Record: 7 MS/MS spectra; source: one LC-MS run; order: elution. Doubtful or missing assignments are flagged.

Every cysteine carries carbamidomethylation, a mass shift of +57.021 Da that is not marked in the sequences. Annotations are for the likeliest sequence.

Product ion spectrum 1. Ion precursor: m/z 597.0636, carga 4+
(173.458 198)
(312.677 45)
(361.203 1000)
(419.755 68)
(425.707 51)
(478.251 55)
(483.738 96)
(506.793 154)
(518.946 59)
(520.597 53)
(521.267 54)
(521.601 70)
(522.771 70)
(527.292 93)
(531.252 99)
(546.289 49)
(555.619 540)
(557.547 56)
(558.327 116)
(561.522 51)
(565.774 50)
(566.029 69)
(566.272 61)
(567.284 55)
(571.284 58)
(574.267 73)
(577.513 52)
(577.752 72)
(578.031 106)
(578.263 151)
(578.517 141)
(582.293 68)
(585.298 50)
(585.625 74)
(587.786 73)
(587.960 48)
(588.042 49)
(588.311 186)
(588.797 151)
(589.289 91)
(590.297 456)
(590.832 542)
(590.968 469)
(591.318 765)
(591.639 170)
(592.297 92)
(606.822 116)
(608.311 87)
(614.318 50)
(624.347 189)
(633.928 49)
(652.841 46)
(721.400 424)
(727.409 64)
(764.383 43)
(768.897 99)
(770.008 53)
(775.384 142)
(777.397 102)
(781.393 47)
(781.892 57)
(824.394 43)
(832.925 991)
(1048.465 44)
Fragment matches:
| m/z | ion |
|---|---|
| 527.29 | y5 |
| 624.35 | y6 |
| 312.68 | y6^2+ |
| 721.40 | y7 |
| 361.20 | y7^2+ |
| 582.29 | y12^2+ |
| 768.90 | b16^2+ |
| 832.93 | b17^2+ |
| 555.62 | b17^3+ |
| 764.38 | y16-NH3^2+ |
Potential peptides:
  TQTLPSRGPR(+14.02)GGGAGEQPPPPSAR 15%
  TQTLPSR(+14.02)GPRGGGAGEQPPPPSAR 15%
  anything else 70%
Positional isomers that this scan does not fully resolve.

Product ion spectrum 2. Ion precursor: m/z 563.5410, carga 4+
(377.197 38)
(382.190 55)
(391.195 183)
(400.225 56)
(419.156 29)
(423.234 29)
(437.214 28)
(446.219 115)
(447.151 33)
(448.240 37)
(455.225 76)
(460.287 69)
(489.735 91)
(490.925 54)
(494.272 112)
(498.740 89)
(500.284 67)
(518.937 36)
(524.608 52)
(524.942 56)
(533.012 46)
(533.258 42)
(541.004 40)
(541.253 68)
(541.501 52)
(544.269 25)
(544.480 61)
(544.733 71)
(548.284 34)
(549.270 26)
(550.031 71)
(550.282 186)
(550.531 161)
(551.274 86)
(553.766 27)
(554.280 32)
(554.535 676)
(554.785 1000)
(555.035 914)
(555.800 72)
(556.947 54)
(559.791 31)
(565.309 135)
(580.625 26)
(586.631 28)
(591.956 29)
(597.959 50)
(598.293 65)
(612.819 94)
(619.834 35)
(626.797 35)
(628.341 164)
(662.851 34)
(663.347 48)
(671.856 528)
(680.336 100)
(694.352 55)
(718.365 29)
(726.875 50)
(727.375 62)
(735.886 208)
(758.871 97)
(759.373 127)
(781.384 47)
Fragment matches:
| m/z | ion |
|---|---|
| 460.29 | y4 |
| 400.23 | y7^2+ |
| 500.28 | y9^2+ |
| 628.34 | y11^2+ |
| 671.86 | y12^2+ |
| 448.24 | y12^3+ |
| 735.89 | y13^2+ |
| 490.93 | y13^3+ |
| 524.61 | y14^3+ |
| 586.63 | y16^3+ |
| 423.23 | b4 |
| 494.27 | b5 |
| 565.31 | b6 |
| 680.34 | b7 |
| 781.38 | b8 |
| 391.20 | b8^2+ |
| 455.23 | b9^2+ |
| 498.74 | b10^2+ |
| 626.80 | b12^2+ |
| 597.96 | b17^3+ |
| 555.80 | y10-NH3^2+ |
| 619.83 | y11-NH3^2+ |
| 662.85 | y12-H2O^2+ |
| 663.35 | y12-NH3^2+ |
| 726.88 | y13-H2O^2+ |
| 727.38 | y13-NH3^2+ |
| 382.19 | b8-H2O^2+ |
| 446.22 | b9-H2O^2+ |
| 489.74 | b10-H2O^2+ |
| 553.77 | b11-H2O^2+ |
| 524.94 | y14^3+ iso1 |
| 598.29 | b17^3+ iso1 |
Potential peptides:
  HTALAAN(+0.98)TQSQQSIHTTTLAR 98%

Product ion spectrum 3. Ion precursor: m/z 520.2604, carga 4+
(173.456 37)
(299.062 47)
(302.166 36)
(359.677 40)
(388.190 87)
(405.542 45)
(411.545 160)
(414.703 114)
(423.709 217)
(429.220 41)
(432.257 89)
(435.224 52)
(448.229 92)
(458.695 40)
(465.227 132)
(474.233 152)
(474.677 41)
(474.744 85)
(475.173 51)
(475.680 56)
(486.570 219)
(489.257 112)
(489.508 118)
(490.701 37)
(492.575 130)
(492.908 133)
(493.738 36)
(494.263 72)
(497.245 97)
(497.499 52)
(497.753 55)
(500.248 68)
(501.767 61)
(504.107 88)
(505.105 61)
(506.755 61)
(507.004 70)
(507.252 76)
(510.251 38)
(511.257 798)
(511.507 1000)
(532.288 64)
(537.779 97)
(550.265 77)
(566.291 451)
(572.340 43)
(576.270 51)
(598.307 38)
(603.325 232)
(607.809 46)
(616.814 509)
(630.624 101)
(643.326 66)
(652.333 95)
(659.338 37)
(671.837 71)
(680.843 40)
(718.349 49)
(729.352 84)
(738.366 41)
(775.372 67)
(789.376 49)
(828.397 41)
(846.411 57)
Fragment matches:
| m/z | ion |
|---|---|
| 572.34 | y5 |
| 494.26 | y9^2+ |
| 537.78 | y10^2+ |
| 566.29 | y11^2+ |
| 616.81 | y12^2+ |
| 411.55 | y12^3+ |
| 652.33 | y13^2+ |
| 435.22 | y13^3+ |
| 680.84 | y14^2+ |
| 492.58 | y15^3+ |
| 532.29 | b4 |
| 603.33 | b5 |
| 302.17 | b5^2+ |
| 718.35 | b6 |
| 359.68 | b6^2+ |
| 775.37 | b7 |
| 388.19 | b7^2+ |
| 846.41 | b8 |
| 423.71 | b8^2+ |
| 474.23 | b9^2+ |
| 607.81 | y12-H2O^2+ |
| 643.33 | y13-H2O^2+ |
| 671.84 | y14-H2O^2+ |
| 729.35 | y15-H2O^2+ |
| 828.40 | b8-H2O |
| 414.70 | b8-H2O^2+ |
| 465.23 | b9-H2O^2+ |
| 493.74 | b10-H2O^2+ |
| 492.91 | y15^3+ iso1 |
Potential peptides:
  IRFDAN(+0.98)GATGSGSRDPTQVK 90%

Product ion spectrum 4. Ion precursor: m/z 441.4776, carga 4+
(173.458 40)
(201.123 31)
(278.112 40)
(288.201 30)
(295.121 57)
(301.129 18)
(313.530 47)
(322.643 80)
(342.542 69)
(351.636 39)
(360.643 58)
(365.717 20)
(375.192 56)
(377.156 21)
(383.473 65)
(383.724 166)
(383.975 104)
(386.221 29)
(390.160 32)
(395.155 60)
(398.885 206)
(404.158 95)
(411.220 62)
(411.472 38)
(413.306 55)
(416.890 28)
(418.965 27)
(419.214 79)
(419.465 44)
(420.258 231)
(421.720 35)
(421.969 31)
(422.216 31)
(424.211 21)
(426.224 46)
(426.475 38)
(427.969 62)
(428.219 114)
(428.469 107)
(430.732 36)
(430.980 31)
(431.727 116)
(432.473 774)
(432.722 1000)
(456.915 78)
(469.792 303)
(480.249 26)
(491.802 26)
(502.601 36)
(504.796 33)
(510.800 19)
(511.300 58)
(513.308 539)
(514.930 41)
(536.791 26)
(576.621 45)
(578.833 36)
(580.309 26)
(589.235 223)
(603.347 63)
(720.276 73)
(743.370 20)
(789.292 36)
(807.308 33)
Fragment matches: -
Potential peptides: none found

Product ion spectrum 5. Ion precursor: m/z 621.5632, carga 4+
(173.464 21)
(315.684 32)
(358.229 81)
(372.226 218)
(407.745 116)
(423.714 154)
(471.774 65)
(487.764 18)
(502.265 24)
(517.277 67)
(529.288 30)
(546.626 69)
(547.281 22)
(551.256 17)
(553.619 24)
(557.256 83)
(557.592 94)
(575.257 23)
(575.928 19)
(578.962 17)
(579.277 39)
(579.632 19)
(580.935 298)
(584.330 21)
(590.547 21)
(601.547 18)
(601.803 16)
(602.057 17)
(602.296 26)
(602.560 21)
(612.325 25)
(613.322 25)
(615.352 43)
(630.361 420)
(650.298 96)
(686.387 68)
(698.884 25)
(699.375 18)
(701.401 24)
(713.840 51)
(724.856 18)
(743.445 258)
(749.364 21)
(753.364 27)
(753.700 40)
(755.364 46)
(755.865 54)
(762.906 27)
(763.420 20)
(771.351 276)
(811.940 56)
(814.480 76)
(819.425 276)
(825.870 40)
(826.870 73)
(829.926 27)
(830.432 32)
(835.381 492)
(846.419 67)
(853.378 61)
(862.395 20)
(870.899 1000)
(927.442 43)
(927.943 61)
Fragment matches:
| m/z | ion |
|---|---|
| 650.30 | y6 |
| 749.36 | y7 |
| 846.42 | y8 |
| 423.71 | y8^2+ |
| 487.76 | y9^2+ |
| 713.84 | y13^2+ |
| 771.35 | y14^2+ |
| 835.38 | y15^2+ |
| 557.26 | y15^3+ |
| 870.90 | y16^2+ |
| 580.94 | y16^3+ |
| 927.44 | y17^2+ |
| 753.36 | y20^3+ |
| 517.28 | b4 |
| 630.36 | b5 |
| 315.68 | b5^2+ |
| 743.45 | b6 |
| 372.23 | b6^2+ |
| 814.48 | b7 |
| 407.75 | b7^2+ |
| 471.77 | b8^2+ |
| 529.29 | b9^2+ |
| 755.36 | b13^2+ |
| 578.96 | b15^3+ |
| 826.87 | y15-NH3^2+ |
| 502.27 | int. PYQL |
| 615.35 | int. PYQLI |
| 686.39 | int. PYQLIA |
| 557.59 | y15^3+ iso1 |
| 753.70 | y20^3+ iso1 |
| 755.87 | b13^2+ iso1 |
| 927.94 | y17^2+ iso1 |
Potential peptides:
  KPYQLIAQDN(-17.03)EPEKPVADSETK 70%
  anything else 30%

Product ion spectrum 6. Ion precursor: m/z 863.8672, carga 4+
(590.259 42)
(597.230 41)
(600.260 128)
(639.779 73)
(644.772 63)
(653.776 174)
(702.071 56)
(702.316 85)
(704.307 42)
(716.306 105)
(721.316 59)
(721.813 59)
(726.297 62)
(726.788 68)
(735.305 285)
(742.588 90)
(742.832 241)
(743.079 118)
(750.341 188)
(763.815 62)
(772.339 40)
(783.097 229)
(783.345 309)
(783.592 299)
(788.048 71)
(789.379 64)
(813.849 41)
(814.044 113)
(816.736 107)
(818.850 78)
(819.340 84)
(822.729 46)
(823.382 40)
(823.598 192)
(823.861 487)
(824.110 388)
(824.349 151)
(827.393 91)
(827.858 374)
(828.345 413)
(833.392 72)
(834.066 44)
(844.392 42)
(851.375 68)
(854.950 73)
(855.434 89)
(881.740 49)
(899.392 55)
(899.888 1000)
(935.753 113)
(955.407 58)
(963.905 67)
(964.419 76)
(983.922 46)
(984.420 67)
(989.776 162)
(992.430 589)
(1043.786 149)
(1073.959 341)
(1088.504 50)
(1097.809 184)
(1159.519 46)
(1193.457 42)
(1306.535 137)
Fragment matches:
| m/z | ion |
|---|---|
| 899.89 | y15^2+ |
| 600.26 | y15^3+ |
| 963.91 | y16^2+ |
| 992.43 | y17^2+ |
| 1073.96 | y18^2+ |
| 716.31 | y18^3+ |
| 1193.46 | b10 |
| 597.23 | b10^2+ |
| 1306.54 | b11 |
| 653.78 | b11^2+ |
| 735.31 | b12^2+ |
| 763.82 | b13^2+ |
| 813.85 | y13-H2O^2+ |
| 955.41 | y16-NH3^2+ |
| 983.92 | y17-NH3^2+ |
| 644.77 | b11-H2O^2+ |
| 726.30 | b12-H2O^2+ |
| 726.79 | b12-NH3^2+ |
| 818.85 | b14-H2O^2+ |
| 819.34 | b14-NH3^2+ |
| 984.42 | y17-NH3^2+ iso1 |
Potential peptides:
  MNEEMRESEGLYGQPGQYSTN(+0.98)NHTEMQYK 25%
  MNEEMRESEGLYGQPGQYSTNN(+0.98)HTEMQYK 20%
  anything else 55%
Positional isomers that this scan does not fully resolve.

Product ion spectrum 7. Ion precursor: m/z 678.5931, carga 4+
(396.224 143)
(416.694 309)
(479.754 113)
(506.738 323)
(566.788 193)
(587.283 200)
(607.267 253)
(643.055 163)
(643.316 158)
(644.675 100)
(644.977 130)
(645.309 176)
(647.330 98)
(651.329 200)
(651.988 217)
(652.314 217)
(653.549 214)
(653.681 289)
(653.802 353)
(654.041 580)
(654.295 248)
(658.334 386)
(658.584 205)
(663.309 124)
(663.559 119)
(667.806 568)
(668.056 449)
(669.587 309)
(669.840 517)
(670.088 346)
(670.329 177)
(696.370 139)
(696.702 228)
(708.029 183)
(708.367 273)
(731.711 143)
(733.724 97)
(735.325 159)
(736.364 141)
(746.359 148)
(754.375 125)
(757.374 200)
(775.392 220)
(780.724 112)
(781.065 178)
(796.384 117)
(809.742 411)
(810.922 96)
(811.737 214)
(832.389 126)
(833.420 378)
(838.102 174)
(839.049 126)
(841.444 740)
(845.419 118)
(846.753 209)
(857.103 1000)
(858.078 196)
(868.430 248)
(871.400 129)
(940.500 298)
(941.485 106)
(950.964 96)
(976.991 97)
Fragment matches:
| m/z | ion |
|---|---|
| 607.27 | y5 |
| 735.33 | y6 |
| 832.39 | y7 |
| 416.69 | y7^2+ |
| 845.42 | b7 |
| 479.75 | b8^2+ |
| 658.33 | b11^2+ |
| 841.44 | b14^2+ |
| 940.50 | b16^2+ |
| 506.74 | y9-H2O^2+ |
| 754.38 | y13-H2O^2+ |
| 810.92 | y14-H2O^2+ |
| 868.43 | y15-H2O^2+ |
| 941.49 | b8-NH3 |
Potential peptides:
  SERPLDFLDLERPLPTPQSEESR 40%
  anything else 60%

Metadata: Sample species: Mus musculus. Recorded for this sample: run type: fraction series; strain: C57BL/6; material: hippocampus; extract: synaptosome fraction; treatment: DSSO cross-linking; fraction: SCX fraction 17. Peptides were generated by digestion with trypsin. Acquisition: CID on LTQ Orbitrap Elite.